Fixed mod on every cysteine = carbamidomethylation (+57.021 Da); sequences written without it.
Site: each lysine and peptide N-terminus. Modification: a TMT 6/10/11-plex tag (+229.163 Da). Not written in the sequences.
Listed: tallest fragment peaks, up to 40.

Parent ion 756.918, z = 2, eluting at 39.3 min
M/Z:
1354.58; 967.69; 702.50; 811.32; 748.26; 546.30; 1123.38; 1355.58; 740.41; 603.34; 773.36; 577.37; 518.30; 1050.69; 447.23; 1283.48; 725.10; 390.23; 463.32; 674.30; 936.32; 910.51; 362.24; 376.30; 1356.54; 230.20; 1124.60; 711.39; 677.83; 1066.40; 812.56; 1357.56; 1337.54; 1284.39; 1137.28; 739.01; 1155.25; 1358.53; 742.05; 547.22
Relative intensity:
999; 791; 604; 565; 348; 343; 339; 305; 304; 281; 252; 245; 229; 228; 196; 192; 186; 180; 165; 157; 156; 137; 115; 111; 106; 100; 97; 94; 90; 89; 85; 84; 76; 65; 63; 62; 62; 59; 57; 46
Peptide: CGVGVAYNSK
Confidence in the match: very high
Other candidates: none
Modified residues: only the fixed ones; Monoisotopic mass: 1511.8172 Da; Intensity explained: 57%; Cleavages seen: 9 of 9; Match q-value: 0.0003; Neutral mass: 1511.821 Da
Fragment annotation: 362.24 a1; 376.30 y1; 390.23 b1; 447.23 b2; 463.32 y2; 518.30 a3; 546.30 b3; 547.22 b3 iso1; 577.37 y3; 603.34 b4; 702.50 b5; 740.41 y4; 748.26 prec-H2O(2+); 773.36 b6; 811.32 y5; 910.51 y6; 967.69 y7

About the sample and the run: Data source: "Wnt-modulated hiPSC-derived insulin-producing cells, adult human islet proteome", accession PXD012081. The sample material stems from Homo sapiens. Recorded for this sample: run type: fraction series; material: hiPSC-derived pancreatic endocrine cells and adult pancreatic islets (mixed in TMT pool); extract: basic pH reversed-phase peptide fraction. Enzyme used for proteolysis: trypsin. Acquired on Orbitrap Fusion with CID. Fragment masses are of low resolution, good to about 0.5 m/z.